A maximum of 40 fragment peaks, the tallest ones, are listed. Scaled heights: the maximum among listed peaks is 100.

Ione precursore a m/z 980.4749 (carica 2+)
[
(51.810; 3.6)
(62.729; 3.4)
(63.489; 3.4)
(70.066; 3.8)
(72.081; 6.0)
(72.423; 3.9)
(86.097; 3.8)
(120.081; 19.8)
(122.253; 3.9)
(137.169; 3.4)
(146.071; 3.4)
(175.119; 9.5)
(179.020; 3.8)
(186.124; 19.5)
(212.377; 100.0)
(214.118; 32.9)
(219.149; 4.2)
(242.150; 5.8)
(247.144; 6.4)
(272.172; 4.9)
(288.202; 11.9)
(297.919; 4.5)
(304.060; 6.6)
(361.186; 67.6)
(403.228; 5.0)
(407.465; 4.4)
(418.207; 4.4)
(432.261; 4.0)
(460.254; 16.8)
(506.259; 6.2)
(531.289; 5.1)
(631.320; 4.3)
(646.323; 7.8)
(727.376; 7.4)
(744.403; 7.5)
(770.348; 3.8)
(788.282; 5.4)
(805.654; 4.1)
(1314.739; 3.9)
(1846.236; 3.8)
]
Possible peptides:
1. NVFVGNLDPETNEQDLR, probability 99%
PTMs: none; Formula: C83H130N24O31; Mass error: +1.0 ppm; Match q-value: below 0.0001; Source protein: Cytoplasmic protein (CNAG_04005, J9VP92); Position in protein: 344-360; Protein's organism: Cryptococcus neoformans; Order taken from the database: N1-V2, G5-N6, D8-E13
Ion assignments:
  175.119 y(1)
  288.202 y(2)
  403.228 y(3)
  531.289 y(4)
  214.118 b(2)
  361.186 b(3)
  460.254 b(4)
  631.320 b(6)
  744.403 b(7)
  727.376 b(7)-NH3
  186.124 a(2)
  432.261 a(4)
  219.149 internal-VF-CO
  247.144 internal-VF
  418.207 internal-FVGN
  70.066 imm P
  72.081 imm V
  86.097 imm L/I
  120.081 imm F

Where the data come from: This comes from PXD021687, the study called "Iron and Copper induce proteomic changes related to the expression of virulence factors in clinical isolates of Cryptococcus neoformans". The sample analysed here came from Cryptococcus neoformans VNI. Sample conditions: strain: clinical isolate 2807 (VNI); material: cytoplasmic protein extract of yeast cells; medium: minimal medium. Peptides were generated by digestion with trypsin. Acquisition was done on Q Exactive HF.